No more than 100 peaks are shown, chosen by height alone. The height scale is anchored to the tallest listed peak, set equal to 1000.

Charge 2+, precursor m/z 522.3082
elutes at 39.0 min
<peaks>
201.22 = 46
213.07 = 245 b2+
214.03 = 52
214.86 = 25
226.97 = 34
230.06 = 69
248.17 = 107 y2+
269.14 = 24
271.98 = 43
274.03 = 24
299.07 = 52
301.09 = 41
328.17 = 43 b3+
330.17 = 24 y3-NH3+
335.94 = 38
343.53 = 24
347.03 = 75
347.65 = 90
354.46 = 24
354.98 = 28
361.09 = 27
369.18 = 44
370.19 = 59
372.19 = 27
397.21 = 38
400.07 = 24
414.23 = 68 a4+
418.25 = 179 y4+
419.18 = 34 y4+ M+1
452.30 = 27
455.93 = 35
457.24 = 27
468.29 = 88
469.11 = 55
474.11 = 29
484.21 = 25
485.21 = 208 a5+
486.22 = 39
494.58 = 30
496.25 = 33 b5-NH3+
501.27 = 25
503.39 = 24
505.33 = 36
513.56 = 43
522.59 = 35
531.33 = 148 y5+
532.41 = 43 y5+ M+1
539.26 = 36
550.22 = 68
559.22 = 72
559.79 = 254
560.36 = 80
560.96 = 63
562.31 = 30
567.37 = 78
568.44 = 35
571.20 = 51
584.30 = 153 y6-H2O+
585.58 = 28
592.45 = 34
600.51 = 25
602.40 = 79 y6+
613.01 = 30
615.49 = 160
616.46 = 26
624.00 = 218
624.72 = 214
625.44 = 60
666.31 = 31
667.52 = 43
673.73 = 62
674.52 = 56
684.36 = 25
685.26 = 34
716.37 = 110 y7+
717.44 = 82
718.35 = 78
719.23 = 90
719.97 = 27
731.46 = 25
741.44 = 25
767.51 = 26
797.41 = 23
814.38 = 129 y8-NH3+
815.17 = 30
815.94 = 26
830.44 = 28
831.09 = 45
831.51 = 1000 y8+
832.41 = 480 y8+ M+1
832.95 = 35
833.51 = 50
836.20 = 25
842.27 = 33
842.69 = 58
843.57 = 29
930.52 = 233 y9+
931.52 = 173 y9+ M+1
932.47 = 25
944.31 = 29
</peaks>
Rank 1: IVDNALAVTK
P(correct): 0.99
Other candidates: none
Mass error: -0.4 ppm
Explained intensity: 46%
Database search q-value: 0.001
Protein: Partial AB-hydrolase lipase domain-containing protein (At1g73920, A0A654ENQ6)
Position in protein: 4-13
Measured neutral mass: 1042.602 Da

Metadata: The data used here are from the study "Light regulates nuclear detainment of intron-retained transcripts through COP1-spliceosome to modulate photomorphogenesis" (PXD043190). Sample species: Arabidopsis thaliana. Experimental condition: genotype: DCS6 overexpression (YFP tag); treatment: immunoprecipitation bait DCS6 (YFP tag). Digestion protease: trypsin. Recorded with HCD fragmentation (instrument: Orbitrap Fusion). MS2 resolution: low (0.5 m/z tolerance).